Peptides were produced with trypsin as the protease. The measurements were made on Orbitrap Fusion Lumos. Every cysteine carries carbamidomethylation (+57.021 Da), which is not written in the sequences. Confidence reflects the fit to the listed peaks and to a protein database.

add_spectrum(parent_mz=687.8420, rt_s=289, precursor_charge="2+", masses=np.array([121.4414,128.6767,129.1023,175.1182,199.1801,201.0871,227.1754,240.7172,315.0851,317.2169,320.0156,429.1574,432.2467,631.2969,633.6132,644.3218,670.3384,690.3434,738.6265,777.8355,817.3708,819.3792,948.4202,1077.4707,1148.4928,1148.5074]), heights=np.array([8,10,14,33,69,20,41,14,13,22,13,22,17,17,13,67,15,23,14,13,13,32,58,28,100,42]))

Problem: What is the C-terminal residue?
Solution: Arginine, R.

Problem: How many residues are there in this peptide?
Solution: Length: 11 residues.

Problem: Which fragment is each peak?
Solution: 175.12: y1, 690.34: y5, 819.38: y6, 948.42: y7, 1077.47: y8, 1148.51: y9, 631.30: y10 2+, 227.18: b2, 199.18: a2, 201.09: AE internal

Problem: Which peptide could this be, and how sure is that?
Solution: LLAEEEEEEKR
Confidence in the match: almost certain, 99%

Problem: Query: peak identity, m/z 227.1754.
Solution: Identity of m/z 227.1754: b2 - the first 2 residues (LL), charge 1+.

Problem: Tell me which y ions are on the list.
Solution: y1, y5, y6, y7, y8, y9 and y10.

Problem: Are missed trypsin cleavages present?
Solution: No cut occurred after K10, so the count is 1.